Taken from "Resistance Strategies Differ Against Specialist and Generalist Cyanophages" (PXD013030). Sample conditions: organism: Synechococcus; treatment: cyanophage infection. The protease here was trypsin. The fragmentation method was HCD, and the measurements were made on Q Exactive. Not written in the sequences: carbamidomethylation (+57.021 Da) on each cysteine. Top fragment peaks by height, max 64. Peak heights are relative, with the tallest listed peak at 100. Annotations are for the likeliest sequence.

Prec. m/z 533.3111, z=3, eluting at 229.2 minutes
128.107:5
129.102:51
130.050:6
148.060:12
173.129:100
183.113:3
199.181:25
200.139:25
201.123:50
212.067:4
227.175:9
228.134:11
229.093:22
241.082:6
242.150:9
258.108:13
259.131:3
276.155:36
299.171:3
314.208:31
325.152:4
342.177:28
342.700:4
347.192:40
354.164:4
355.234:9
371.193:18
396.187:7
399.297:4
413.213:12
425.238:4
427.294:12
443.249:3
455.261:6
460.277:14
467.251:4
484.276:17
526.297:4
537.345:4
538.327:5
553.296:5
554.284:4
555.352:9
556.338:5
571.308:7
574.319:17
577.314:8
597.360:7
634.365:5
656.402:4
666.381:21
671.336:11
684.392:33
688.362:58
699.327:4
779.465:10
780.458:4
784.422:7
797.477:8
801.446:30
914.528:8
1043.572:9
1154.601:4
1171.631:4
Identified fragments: 148.060 y1 | 276.155 y2 | 347.192 y3 | 460.277 y4 | 574.319 y5 | 688.362 y6 | 801.446 y7 | 914.528 y8 | 1043.572 y9 | 1171.631 y10 | 201.123 b2 | 314.208 b3 | 427.294 b4 | 555.352 b5 | 684.392 b6 | 797.477 b7 | 130.050 y1-H2O | 259.131 y2-NH3 | 443.249 y4-NH3 | 671.336 y6-NH3 | 784.422 y7-NH3 | 1154.601 y10-NH3 | 577.314 y10-H2O 2+ | 183.113 b2-H2O | 537.345 b5-H2O | 538.327 b5-NH3 | 666.381 b6-H2O | 779.465 b7-H2O | 173.129 a2 | 399.297 a4 | 656.402 a6 | 199.181 LI-CO internal | 200.139 AK internal | 227.175 LI internal | 228.134 IN internal | 229.093 NN internal | 242.150 IQ internal | 258.108 QE internal | 299.171 NIA internal | 342.177 INN internal | 355.234 LIQ internal | 371.193 IQE internal | 413.213 NNIA internal | 455.261 LINN internal | 484.276 LIQE internal
Candidate: TVLIQELINNIAKE, probability 0.99
Mods: none; Chemical formula: C71H124N18O23; Theoretical neutral mass: 1596.9087 Da; Share of listed intensity explained: 85%; Backbone bonds with an ion: 12 of 13; Cleavage: one end was not made by the enzyme; Order not shown by the fragments: T1-V2